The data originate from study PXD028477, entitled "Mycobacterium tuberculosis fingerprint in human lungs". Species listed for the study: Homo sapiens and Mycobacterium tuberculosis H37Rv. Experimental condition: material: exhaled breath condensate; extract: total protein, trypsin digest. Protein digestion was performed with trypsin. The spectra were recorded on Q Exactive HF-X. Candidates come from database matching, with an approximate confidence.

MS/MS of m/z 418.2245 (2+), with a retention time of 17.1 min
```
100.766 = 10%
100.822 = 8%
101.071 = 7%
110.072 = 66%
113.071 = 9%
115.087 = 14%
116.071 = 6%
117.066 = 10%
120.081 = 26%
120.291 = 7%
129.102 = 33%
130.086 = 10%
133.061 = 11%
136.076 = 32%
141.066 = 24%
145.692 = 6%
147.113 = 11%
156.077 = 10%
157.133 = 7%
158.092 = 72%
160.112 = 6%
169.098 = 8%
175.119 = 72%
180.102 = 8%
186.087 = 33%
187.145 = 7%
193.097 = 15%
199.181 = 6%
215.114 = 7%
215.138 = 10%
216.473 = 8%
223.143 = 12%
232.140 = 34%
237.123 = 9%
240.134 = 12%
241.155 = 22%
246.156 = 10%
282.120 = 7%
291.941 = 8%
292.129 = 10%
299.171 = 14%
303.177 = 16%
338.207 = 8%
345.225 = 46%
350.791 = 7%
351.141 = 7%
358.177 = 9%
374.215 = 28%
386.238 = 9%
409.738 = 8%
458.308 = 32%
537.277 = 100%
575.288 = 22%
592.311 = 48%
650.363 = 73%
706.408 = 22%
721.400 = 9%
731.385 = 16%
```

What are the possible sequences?
NAIYQAR, probability 99%

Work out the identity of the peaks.
175.12 (y1+); 246.16 (y2+); 374.22 (y3+); 537.28 (y4+); 650.36 (y5+); 721.40 (y6+); 186.09 (b2+); 299.17 (b3+); 158.09 (a2+); 101.07 (immonium Q); 136.08 (immonium Y)

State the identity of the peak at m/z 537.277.
Identity of m/z 537.277: y4+ - the last 4 residues (YQAR), charge 1+.

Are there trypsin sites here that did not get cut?
Missed cleavages: none.

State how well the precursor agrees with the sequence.
Theoretical m/z 418.2247; mass error -0.4 ppm.